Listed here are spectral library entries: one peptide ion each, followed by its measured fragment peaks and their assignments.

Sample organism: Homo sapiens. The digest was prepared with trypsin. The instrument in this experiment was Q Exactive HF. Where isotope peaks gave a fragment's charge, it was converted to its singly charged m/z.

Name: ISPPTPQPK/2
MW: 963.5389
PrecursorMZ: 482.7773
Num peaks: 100
147.113 19 y1
150.055 3
151.062 4
155.081 4
155.118 3
156.102 5
157.097 12
157.133 3
158.093 8
159.077 4
159.091 4
166.050 4
167.081 4
169.097 4
169.134 7
173.129 15 a2
175.119 35
181.060 6
181.097 7
183.077 7
183.113 32 b2-H2O
185.092 7
185.165 21
195.113 4
197.129 4
199.071 11
199.107 7
200.103 8
201.123 67 b2
207.112 5
211.107 11
213.160 8
214.053 6
217.083 5
218.150 13
218.443 11
224.140 5
226.118 7
226.155 13 y2-H2O
227.066 7
227.101 4
233.132 6
235.146 10
244.136 4
244.165 65 y2
245.077 12
246.156 4
249.091 13
284.124 6
292.129 12
309.157 4
326.134 13
328.197 7
329.183 9
340.151 3
341.220 6
346.209 7
359.240 9
363.169 5
372.198 11
384.183 3
385.188 5
401.213 3
424.218 6 PTPQ internal
430.262 5
436.196 16
438.271 18
438.714 3
469.276 31 y4
485.283 7
487.299 18
488.288 10
489.253 17
509.272 29
521.270 9 PPTPQ internal
549.282 14
556.319 13
560.291 5
570.324 9 y5
580.304 6
601.328 19
603.313 8
608.342 14
620.312 7
636.334 3
649.364 8 y6-H2O
667.376 66 y6
671.346 32
703.370 4 b7-H2O
705.347 8
714.408 8
715.419 17
721.426 4
727.399 8
735.342 16
751.392 6
764.431 100 y7
766.370 26
851.468 4 y8
877.397 3
Match confidence: near certain, 99%

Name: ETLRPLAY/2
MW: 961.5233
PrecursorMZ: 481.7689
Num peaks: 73
147.045 8
147.113 28
155.081 7
157.134 15
158.092 12
159.076 10
159.092 8
165.054 68
169.133 11
171.113 10
173.092 7
173.128 20
175.119 51
181.098 8
182.081 100 y1
183.113 11
183.149 36
185.092 8
185.128 13
187.144 22
197.128 17
199.181 16
201.123 17
203.103 8 a2
204.134 8
207.113 8
211.143 12
213.086 11 b2-H2O
215.139 34
217.134 6
225.123 8
226.155 7
228.135 9
240.096 7
240.135 14
241.640 11 b4-H2O²⁺
244.166 21
246.155 12
248.158 7
249.160 11
253.118 15 y2
253.165 11
258.145 14
272.170 11
276.153 19
288.203 26
295.186 6
323.328 6
324.132 11
393.450 6
435.230 8
454.276 12
500.280 15 b4
505.272 9
572.285 20
606.315 15
608.783 10
619.355 10 y5
643.325 10
644.336 10
664.416 41
682.422 18 a6
692.410 47 b6-H2O
710.420 9 b6
719.398 11
727.417 11
732.433 23 y6
735.454 46
736.445 14
753.463 29 a7
757.414 11
763.449 48 b7-H2O
781.460 16 b7
Match confidence: near certain, 98%